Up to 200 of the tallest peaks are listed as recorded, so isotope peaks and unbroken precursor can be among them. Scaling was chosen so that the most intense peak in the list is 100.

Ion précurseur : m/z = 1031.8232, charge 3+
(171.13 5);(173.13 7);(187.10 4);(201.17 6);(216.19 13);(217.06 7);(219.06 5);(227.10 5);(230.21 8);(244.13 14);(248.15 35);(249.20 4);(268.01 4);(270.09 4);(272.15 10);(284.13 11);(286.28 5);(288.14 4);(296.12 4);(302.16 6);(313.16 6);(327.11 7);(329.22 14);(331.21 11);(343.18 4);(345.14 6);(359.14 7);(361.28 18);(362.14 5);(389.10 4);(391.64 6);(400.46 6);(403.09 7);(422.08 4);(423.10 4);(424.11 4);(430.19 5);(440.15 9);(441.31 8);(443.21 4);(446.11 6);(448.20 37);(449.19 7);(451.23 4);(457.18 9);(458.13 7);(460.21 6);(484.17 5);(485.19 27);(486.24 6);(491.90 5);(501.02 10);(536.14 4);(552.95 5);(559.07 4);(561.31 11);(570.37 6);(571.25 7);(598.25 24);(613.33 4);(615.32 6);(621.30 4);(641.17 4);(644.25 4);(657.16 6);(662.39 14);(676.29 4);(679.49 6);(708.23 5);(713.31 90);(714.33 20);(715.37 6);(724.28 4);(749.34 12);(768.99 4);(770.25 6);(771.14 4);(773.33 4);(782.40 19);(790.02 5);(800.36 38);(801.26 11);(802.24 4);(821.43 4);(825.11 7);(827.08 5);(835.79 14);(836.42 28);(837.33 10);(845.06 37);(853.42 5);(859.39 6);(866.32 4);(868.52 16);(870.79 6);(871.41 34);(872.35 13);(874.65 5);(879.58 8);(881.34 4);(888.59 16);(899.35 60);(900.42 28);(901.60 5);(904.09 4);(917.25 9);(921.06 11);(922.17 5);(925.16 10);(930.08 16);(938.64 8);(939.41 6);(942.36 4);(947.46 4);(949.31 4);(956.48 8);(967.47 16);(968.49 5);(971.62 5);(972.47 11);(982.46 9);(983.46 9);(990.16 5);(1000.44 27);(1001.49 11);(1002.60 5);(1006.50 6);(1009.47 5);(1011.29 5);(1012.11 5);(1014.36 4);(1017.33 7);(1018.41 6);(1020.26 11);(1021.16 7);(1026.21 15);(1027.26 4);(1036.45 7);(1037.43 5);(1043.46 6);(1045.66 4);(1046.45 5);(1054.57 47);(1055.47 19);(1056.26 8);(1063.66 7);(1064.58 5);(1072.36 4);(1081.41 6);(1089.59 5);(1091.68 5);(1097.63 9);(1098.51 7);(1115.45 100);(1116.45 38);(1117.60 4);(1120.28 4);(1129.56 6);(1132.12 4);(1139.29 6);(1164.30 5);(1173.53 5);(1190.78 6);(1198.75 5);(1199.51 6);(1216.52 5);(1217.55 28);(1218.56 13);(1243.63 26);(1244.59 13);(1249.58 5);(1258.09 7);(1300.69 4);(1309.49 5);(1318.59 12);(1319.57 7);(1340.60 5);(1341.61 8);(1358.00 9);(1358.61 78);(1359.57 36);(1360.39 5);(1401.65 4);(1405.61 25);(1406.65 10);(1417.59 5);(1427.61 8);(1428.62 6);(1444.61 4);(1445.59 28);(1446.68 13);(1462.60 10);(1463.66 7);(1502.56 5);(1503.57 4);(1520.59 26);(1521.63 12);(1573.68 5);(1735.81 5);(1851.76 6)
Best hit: RD(cam)GVLDSVTDQDSKDSTYSMSSTLSLTK
Confidence in the match: 55%
What each peak is: 248.15 [y2]; 329.22 [b2]; 343.18 [y3-H2O]; 361.28 [y3]; 362.14 [y3 iso1]; 430.19 [y4-H2O]; 448.20 [y4]; 449.19 [y4 iso1]; 457.18 [a4]; 485.19 [b4]; 486.24 [b4 iso1]; 501.02 [b9++]; 561.31 [y5]; 598.25 [b5]; 662.39 [y6]; 713.31 [b6]; 714.33 [b6 iso1]; 749.34 [y7]; 782.40 [b7-H2O or b21+++]; 800.36 [b7]; 801.26 [b7 iso1]; 835.79 [b15-H2O++]; 836.42 [y8]; 837.33 [y8 iso1]; 845.06 [b15++]; 868.52 [y16++]; 871.41 [a8]; 888.59 [b16++]; 899.35 [b8]; 900.42 [b8 iso1]; 930.08 [b17-H2O++]; 967.47 [y9]; 968.49 [y9 iso1]; 972.47 [a9]; 982.46 [b9-H2O]; 1000.44 [b9]; 1001.49 [b9 iso1]; 1020.26 [b18++]; 1036.45 [y10-H2O]; 1054.57 [y10]; 1055.47 [y10 iso1]; 1115.45 [b10]; 1116.45 [b10 iso1]; 1199.51 [y11-H2O]; 1216.52 [b22++]; 1217.55 [y11]; 1218.56 [y11 iso1]; 1243.63 [b11]; 1244.59 [b11 iso1]; 1318.59 [y12]; 1319.57 [y12 iso1]; 1340.60 [b12-H2O]; 1358.61 [b12]; 1359.57 [b12 iso1]; 1405.61 [y13]; 1406.65 [y13 iso1]; 1427.61 [b13-H2O]; 1445.59 [b13]; 1446.68 [b13 iso1]; 1520.59 [y14]; 1521.63 [y14 iso1]; 1573.68 [b14]; 1735.81 [y16]

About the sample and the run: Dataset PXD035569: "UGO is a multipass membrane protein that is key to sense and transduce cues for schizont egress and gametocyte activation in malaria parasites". Organism(s): Plasmodium berghei ANKA. Conditions of this sample: strain: ANKA; material: purified gametocytes; extract: co-immunoprecipitation, on-bead trypsin digest. enzyme=trypsin. Run on Orbitrap Fusion Lumos. Fragment m/z values are accurate only to about 0.5.